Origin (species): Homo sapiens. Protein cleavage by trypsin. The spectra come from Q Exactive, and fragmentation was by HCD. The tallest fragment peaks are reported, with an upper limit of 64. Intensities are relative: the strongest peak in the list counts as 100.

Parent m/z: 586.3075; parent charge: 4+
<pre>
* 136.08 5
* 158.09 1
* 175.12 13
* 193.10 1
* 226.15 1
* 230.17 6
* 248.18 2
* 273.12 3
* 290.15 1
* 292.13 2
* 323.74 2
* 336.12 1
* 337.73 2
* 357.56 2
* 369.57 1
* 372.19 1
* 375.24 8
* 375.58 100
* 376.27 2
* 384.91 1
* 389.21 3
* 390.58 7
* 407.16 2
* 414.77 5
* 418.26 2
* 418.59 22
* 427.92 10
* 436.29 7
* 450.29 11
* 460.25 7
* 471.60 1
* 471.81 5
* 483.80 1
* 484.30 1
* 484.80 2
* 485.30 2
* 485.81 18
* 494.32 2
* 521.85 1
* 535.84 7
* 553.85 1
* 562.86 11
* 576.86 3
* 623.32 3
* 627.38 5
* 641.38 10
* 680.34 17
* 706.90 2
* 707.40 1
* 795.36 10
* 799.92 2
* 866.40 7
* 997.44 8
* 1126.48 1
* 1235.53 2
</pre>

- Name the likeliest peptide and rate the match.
  - (tmt)-SK(tmt)PGAAM(ox)VEMADGYAVDR (90%)

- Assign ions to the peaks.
  136.08: Y immonium, 158.09: y(1)-NH3, 175.12: y(1), 230.17: intact tag, 273.12: y(2)-NH3, 290.15: y(2), 292.13: int(GYA), 336.12: int(DGY), 337.73: b(2)²⁺, 372.19: y(3)-NH3, 389.21: y(3), 407.16: int(ADGY), 414.77: b(4)²⁺, 450.29: b(5)²⁺, 460.25: y(4), 485.81: b(6)²⁺, 623.32: y(5), 680.34: y(6), 795.36: y(7), 866.40: y(8), 997.44: y(9), 1126.48: y(10)

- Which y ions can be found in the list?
  y1, y2, y3, y4, y5, y6, y7, y8, y9 and y10.

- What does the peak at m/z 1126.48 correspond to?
  The m/z 1126.48 peak is y(10), meaning the last 10 residues (EMADGYAVDR), charge 1+.

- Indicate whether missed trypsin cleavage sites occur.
  No missed sites.